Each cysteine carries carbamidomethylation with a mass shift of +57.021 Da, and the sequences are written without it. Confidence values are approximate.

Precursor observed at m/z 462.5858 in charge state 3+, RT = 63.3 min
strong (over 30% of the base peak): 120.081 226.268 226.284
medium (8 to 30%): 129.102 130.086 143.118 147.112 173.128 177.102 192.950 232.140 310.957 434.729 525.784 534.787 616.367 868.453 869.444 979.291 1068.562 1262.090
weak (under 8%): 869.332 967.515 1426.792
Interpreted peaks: 120.081 imm(F), 129.102 y1-H2O, 130.086 y1-NH3, 147.112 y1, 177.102 a2, 434.729 y8++, 525.784 y10-H2O++, 534.787 y10++, 616.367 y6, 868.453 y8, 869.444 b8, 967.515 y9, 1068.562 y10
Candidate: FGITVN[Deamidated]HVVEAAK
Assignment confidence: 98%
Modified residues: deamidation on N6 | Molecular formula: C63H100N16O19 | Monoisotopic mass: 1384.7351 Da | Intensity explained: 57% | Bond coverage: 6 of 12 | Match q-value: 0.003 | From protein: transketolase (CHLRE_02g080200v5, A8IAN1) | Residues: 701-713 | Neutral mass: 1384.736 Da | Residues the ladder does not order: F1-I3, N6-H7, V9-A12

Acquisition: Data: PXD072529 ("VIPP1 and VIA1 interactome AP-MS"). Organisms in this study: Synechocystis sp. PCC 6803 and Chlamydomonas reinhardtii. Experimental condition: extract: co-immunoprecipitation eluate, in-gel trypsin digest. Enzyme: trypsin. Frag. method: HCD.